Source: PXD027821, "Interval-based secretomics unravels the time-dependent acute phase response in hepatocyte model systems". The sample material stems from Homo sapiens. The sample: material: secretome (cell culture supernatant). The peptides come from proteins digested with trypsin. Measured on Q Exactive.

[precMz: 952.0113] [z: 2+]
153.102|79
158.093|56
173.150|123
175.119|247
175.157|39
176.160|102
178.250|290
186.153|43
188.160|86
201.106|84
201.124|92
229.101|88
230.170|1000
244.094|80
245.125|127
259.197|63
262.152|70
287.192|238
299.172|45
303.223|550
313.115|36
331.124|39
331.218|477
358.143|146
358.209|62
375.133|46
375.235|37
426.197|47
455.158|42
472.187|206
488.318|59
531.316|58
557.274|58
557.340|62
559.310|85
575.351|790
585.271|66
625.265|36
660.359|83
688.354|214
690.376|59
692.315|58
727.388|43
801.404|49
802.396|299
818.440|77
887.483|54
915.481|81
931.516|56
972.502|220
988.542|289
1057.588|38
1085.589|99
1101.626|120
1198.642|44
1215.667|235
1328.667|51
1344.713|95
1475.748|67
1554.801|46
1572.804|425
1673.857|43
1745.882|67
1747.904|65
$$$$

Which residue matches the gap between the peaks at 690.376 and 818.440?
Spacing 128.064 -> glutamine (Q), residue mass 128.059.

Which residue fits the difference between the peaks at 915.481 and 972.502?
The separation is 57.021, consistent with glycine (G) at residue mass 57.021.

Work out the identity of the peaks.
175.119 [y1 +R], 262.152 [y2 +S], 375.235 [y3 +L], 488.318 [y4 +L], 575.351 [y5 +S], 690.376 [y6 +D], 818.440 [y7 +Q], 931.516 [y8 +L], 988.542 [y9 +G], 1101.626 [y10 +I], 1215.667 [y11 +N], 1344.713 [y12 +E], 1475.748 [y13 +M], 1572.804 [y14 +P], 331.218 [b1 +(+229.16)-T], 559.310 [b3 +PM], 688.354 [b4 +E], 802.396 [b5 +N], 915.481 [b6 +I], 972.502 [b7 +G], 1085.589 [b8 +L], 1328.667 [b10 +QD], 158.093 [y1-17], 245.125 [y2-17], 358.209 [y3-17], 557.340 [y5-18], 801.404 [y7-17], 1198.642 [y11-17], 1554.801 [y14-18], 303.223 [a1], 531.316 [a3], 660.359 [a4], 887.483 [a6], 1057.588 [a8], 201.106 [internal-PM-28], 201.124 [internal-SL], 229.101 [internal-PM], 244.094 [internal-EN], 299.172 [internal-GLQ], 313.115 [internal-QDS-18], 331.124 [internal-QDS], 358.143 [internal-PME], 375.133 [internal-MEN], 472.187 [internal-PMEN], 585.271 [internal-PMENI], 230.170 [tag ion]

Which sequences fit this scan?
(+229.16)-TPMENIGLQDSLLSR
Match probability: 0.99

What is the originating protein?
DNA replication licensing factor MCM3 (MCM3, P25205), residues 464 to 478.

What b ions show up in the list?
b1, b3, b4, b5, b6, b7, b8 and b10.